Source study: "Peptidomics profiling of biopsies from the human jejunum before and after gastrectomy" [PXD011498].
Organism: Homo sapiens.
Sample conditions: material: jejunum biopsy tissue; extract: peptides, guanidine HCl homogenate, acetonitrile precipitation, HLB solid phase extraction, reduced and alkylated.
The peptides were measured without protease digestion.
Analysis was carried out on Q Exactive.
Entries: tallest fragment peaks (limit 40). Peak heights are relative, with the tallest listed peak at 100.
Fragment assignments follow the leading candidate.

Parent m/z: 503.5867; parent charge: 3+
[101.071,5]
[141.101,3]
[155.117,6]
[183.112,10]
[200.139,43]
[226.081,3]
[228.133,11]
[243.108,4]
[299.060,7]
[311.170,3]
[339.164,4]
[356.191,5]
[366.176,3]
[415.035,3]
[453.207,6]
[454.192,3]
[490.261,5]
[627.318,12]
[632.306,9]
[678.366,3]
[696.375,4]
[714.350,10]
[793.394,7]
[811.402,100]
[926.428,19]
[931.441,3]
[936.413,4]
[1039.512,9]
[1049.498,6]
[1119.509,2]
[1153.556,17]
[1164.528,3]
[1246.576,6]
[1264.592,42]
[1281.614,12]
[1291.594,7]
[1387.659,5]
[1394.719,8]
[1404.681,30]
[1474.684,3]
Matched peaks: Imm-Q at 101.071, a(2) at 200.139, b(2) at 228.133, int. QN at 243.108, b(3)-NH3 at 339.164, b(3) at 356.191, b(4)-NH3 at 453.207, y(4) at 490.261, y(5) at 627.318, y(11)-H2O++ at 632.306, int. PSHRIS at 678.366, y(6) at 714.350, y(7)-H2O at 793.394, y(7) at 811.402, y(8) at 926.428, y(9) at 1039.512, y(10) at 1153.556, y(11)-NH3 at 1264.592, y(11) at 1281.614
Candidates, best first:
- NLQNLDPSHRISD [0.99]
Elemental formula: C62H101N21O23
Theoretical neutral mass: 1507.7379 Da
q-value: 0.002
Protein: Cholecystokinin (CCK, P06307)
Species: Homo sapiens
Measured neutral mass: 1507.738 Da